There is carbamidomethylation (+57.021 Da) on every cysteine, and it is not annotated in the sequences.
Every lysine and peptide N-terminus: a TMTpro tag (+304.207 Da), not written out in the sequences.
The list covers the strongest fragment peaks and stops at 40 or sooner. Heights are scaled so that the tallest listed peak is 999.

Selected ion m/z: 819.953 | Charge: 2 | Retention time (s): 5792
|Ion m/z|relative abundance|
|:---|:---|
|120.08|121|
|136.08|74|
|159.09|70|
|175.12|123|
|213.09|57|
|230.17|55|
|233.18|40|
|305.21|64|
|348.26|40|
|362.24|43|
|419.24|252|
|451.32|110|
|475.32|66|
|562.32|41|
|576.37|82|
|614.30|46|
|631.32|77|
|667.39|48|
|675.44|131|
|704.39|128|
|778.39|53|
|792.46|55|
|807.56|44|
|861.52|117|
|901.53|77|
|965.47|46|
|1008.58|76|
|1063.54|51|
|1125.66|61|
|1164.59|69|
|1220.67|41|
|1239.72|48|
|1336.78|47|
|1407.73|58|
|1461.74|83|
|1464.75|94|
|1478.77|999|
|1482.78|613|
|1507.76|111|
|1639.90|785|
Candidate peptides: {"GLTVWFPDMIR": 0.99}
PTMs: only the fixed ones
Molecular formula: C71[13C]7H120N16[15N]2O18S
Theoretical neutral mass: 1637.8924 Da
Backbone bonds with an ion: 8 of 10
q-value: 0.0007
Observed mass: 1637.891 Da
Cleavage: one end was not made by the enzyme
Order not shown by the fragments: P7-D8, M9-I10
Identified fragments: {"120.08": "imm(F)", "159.09": "imm(W)", "175.12": "y1", "305.21": "whole tag", "362.24": "b1", "419.24": "y3", "475.32": "b2", "576.37": "b3", "614.30": "y5-NH3", "631.32": "y5", "675.44": "b4", "778.39": "y6", "861.52": "b5", "1008.58": "b6", "1063.54": "y8", "1164.59": "y9", "1220.67": "b8"}

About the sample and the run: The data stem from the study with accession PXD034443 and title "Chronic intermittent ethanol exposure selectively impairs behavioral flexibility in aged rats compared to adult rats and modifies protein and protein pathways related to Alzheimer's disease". Organism: Rattus norvegicus. Experimental condition: material: hippocampus; time: aged (70 weeks old at start); tmt mix: ethanol gavage and water gavage rats; fraction: 19. Protease for the digest: trypsin. Analysis was carried out on Q Exactive HF.